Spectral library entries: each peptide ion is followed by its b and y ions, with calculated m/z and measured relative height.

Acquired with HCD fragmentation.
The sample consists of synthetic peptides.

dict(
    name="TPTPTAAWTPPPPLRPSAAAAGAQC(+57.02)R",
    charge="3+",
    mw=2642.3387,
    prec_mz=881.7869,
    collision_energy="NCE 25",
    peaks=[(175.119,1,"y1"),(199.108,14,"b2"),(300.155,9,"b3"),(498.256,3,"b5"),(569.293,8,"b6"),(608.304,1,"y12(2+)"),(640.330,9,"b7"),(713.373,3,"y14(2+)"),(761.899,3,"y15(2+)"),(792.930,3,"b15(2+)"),(810.425,26,"y16(2+)"),(826.409,7,"b8"),(858.952,100,"y17(2+)"),(909.476,41,"y18(2+)"),(927.457,14,"b9"),(1002.515,27,"y19(2+)"),(1038.034,13,"y20(2+)"),(1059.500,3,"y11"),(1073.552,5,"y21(2+)"),(1124.076,2,"y22(2+)"),(1223.126,3,"y24(2+)")]
)

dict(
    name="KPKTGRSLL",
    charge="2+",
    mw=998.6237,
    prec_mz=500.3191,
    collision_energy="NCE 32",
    peaks=[(226.155,25,"b2"),(387.745,7,"y7(2+)"),(434.772,6,"b8(2+)"),(436.272,43,"y8(2+)"),(545.341,7,"y5"),(646.388,38,"y6"),(774.483,43,"y7"),(871.536,100,"y8")]
)

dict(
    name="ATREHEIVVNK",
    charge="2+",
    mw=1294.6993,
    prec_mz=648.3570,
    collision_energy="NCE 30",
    peaks=[(147.113,31,"y1"),(261.156,84,"y2"),(360.224,48,"y3"),(362.672,22,"b6(2+)"),(419.214,65,"b7(2+)"),(459.293,23,"y4"),(468.749,100,"b8(2+)"),(518.283,21,"b9(2+)"),(572.377,4,"y5"),(575.304,26,"b10(2+)"),(595.295,5,"b5"),(724.337,16,"b6"),(837.421,35,"b7"),(936.490,81,"b8"),(1035.558,94,"b9"),(1149.601,25,"b10")]
)